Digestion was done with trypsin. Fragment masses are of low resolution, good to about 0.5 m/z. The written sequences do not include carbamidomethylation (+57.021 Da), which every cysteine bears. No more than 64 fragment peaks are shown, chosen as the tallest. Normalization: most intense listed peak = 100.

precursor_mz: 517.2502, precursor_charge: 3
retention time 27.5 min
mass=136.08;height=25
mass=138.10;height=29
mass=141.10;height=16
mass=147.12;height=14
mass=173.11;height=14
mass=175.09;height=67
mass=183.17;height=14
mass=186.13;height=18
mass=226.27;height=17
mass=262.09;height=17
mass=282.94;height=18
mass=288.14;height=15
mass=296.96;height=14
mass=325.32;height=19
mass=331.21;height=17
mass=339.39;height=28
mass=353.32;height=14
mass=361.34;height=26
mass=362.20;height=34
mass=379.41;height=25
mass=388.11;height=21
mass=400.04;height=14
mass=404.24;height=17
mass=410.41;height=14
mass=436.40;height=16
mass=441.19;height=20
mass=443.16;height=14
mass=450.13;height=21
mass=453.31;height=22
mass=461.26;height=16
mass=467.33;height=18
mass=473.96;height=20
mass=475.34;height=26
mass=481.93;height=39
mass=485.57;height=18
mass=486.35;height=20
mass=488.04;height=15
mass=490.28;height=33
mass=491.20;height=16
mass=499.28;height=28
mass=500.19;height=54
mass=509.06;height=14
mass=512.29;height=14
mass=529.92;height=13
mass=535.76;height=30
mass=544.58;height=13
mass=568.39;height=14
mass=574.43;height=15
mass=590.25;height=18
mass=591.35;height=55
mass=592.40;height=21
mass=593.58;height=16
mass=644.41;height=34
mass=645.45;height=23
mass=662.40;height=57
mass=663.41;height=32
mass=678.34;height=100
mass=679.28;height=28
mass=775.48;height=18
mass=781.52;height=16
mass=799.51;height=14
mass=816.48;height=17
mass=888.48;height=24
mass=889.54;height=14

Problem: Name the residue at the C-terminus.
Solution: That is arginine (R).

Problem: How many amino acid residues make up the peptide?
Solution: It contains 16 residues.

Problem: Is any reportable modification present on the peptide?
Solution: Modifications to report: none.

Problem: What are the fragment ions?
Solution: 175.09 [y1+ +R]; 361.34 [y3+ +AD]; 490.28 [y4+ +E]; 591.35 [y5+ +T]; 662.40 [y6+ +A]; 775.48 [y7+ +L]; 678.34 [b8+]; 888.48 [b10+ +PL]; 592.40 [y5+ 13C]; 663.41 [y6+ 13C]; 679.28 [b8+ 13C]; 889.54 [b10+ 13C]

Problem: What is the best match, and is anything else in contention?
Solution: GGSHPNAGPLATEADR [99%]

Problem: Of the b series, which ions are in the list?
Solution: b8 and b10.

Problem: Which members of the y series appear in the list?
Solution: y1, y3, y4, y5, y6 and y7.

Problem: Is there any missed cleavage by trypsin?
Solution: None were missed.

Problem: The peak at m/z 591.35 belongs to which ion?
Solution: The peak at m/z 591.35 comes from y5+, that is, the last 5 residues (TEADR), charge 1+.